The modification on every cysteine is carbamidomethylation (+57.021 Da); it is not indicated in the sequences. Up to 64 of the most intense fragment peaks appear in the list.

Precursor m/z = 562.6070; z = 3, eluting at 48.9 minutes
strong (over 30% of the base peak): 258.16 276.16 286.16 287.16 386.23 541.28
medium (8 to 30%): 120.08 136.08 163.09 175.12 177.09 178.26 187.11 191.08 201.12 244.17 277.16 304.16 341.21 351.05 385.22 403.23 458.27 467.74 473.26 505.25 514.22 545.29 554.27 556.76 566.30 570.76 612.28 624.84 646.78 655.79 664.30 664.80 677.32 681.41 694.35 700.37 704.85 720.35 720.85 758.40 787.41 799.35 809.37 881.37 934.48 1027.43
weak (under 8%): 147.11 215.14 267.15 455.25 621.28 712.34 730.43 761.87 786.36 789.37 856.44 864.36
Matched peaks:
120.08  imm(F)
136.08  imm(Y)
175.12  y1
612.28  b11-NH3^2
624.84  y12^2
704.85  y13^2
730.43  y7
761.87  y14^2
Interpretation: YNCSGLNFGKVDVGR (85%); ESIRAKCM[Oxidation]QYLDR (5%)
Another sequence also explains some of the peaks.
PTMs: only the fixed ones
Formula: C72H112N22O23S
Calculated mass: 1684.7991 Da
Precursor mass error: +0.0 ppm
Intensity explained: 9%
Cleavages seen: 5 of 14
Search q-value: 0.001
Source protein: Thioredoxin-related transmembrane protein 2 (Tmx2, Q9D710)
Taxon: Mus musculus

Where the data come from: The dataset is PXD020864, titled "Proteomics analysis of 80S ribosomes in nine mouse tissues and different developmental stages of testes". Species sampled: Mus musculus. The sample: material: brain; time: adult; extract: 80S ribosome (monosome) proteins. Digestion of the proteins employed trypsin. The measurements used Orbitrap Fusion Lumos as the mass spectrometer and HCD for fragmentation.